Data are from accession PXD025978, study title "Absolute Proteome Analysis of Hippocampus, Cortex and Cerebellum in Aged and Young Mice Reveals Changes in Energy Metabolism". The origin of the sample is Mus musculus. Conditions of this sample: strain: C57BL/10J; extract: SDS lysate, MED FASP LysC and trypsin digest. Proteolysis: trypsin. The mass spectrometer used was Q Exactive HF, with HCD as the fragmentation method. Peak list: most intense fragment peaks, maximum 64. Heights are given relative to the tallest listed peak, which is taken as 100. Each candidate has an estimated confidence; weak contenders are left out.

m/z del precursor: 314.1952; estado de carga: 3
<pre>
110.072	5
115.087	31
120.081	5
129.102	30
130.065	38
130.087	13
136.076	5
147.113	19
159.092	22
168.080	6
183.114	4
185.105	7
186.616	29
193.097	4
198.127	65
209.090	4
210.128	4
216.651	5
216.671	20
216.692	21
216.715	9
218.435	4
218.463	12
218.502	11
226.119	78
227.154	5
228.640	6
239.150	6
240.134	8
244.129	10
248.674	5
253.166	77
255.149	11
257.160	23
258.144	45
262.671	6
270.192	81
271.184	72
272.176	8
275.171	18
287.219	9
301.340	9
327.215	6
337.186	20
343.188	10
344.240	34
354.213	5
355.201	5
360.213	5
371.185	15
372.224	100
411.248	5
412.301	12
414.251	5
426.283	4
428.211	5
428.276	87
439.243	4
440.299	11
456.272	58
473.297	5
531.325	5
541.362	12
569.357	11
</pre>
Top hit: IRWLPQK
Posterior probability: 99%
Modifications: none; Theoretical neutral mass: 939.5654 Da; Precursor error: -1.8 ppm; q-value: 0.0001; Source protein: Serine/threonine-protein phosphatase 2A 55 kDa regulatory subunit B alpha isoform (Ppp2r2a, Q6P1F6); Organism: Mus musculus; Residues the ladder does not order: none
Identified fragments:
y3	372.224
a3	428.276
b2	270.192
internal-PQ	226.119
b2-NH3	253.166
b3	456.272
y2-NH3	258.144
y1-H2O	129.102
y3 2+	186.616
y2-H2O	257.160
Imm-W	159.092
y1	147.113
y2	275.171
y1-NH3	130.087
a4	541.362
b4	569.357
internal-RW	343.188
b3 2+	228.640
y3-H2O	354.213
y6 2+	414.251
y3-NH3	355.201
b3-NH3	439.243